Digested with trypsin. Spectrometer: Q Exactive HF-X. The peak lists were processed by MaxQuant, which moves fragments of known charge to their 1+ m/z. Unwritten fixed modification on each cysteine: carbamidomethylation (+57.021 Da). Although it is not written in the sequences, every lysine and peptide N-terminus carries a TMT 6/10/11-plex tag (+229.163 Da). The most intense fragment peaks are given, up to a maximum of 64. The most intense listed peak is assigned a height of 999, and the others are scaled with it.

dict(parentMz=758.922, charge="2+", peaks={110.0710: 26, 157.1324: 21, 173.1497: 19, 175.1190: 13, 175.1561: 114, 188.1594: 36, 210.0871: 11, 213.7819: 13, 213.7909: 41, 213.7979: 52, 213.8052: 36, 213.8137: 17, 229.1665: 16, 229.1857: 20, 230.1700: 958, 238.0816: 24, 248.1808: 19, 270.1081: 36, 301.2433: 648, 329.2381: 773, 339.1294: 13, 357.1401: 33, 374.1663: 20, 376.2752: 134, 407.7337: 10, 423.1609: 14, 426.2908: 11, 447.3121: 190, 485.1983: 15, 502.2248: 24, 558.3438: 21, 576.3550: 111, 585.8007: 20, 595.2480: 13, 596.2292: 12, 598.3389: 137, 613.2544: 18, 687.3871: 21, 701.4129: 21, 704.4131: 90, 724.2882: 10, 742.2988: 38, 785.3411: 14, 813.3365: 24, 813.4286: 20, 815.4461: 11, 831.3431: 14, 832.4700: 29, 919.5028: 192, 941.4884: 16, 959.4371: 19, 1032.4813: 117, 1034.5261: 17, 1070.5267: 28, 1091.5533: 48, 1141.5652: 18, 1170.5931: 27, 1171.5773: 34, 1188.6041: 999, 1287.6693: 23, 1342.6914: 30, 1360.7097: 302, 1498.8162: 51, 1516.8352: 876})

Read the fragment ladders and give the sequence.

The precursor appears at m/z 758.922 with charge 2+; its neutral mass is 1515.829 Da.

y series from the C-terminal end, starting value H2O + H+ (19.018):
y1 376.2752: +357.2574 = K(+229.16)
y2 447.3121: +71.0369 = A
y3 576.3550: +129.0429 = E
y4 704.4131: +128.0581 = Q
y5 832.4700: +128.0569 = Q
y6 919.5028: +87.0328 = S
y7 1034.5261: +115.0233 = D
y8 1091.5533: +57.0272 = G
y9 1188.6041: +97.0508 = P
Remainder from the last y ion to MH+: 328.23 = V with the terminal +229.16

Reading the b ions from the N-terminus, with a proton (1.007) as the start:
b1 329.2381: +328.2308 = V with the terminal +229.16
b2 426.2908: +97.0527 = P
b4 598.3389: +172.0481 = a gap consistent with D + G
b6 813.4286: +215.0897 = a gap consistent with N + T, or Q + S
b7 941.4884: +128.0598 = Q
b8 1070.5267: +129.0383 = E
b9 1141.5652: +71.0385 = A
From the last b ion to the whole peptide (MH+, less water): 357.26 = K(+229.16)

The match is the peptide VPGDSQQEAK. Its calculated mass is 1515.830 Da.

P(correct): 99%
Assignments: 376.2752 = y1, 447.3121 = y2, 576.3550 = y3, 704.4131 = y4, 832.4700 = y5, 919.5028 = y6, 1034.5261 = y7, 1091.5533 = y8, 1188.6041 = y9, 329.2381 = b1, 426.2908 = b2, 598.3389 = b4, 813.4286 = b6, 941.4884 = b7, 1070.5267 = b8, 1141.5652 = b9, 558.3438 = y3-H2O, 687.3871 = y4-NH3, 815.4461 = y5-NH3, 407.7337 = y5-H2O^2, 1170.5931 = y9-H2O, 1171.5773 = y9-NH3, 585.8007 = y9-H2O^2, 301.2433 = a1, 1516.8352 = parent, 270.1081 = int(PGD), 357.1401 = int(PGDS), 485.1983 = int(PGDSQ), 613.2544 = int(PGDSQQ), 230.1700 = whole tag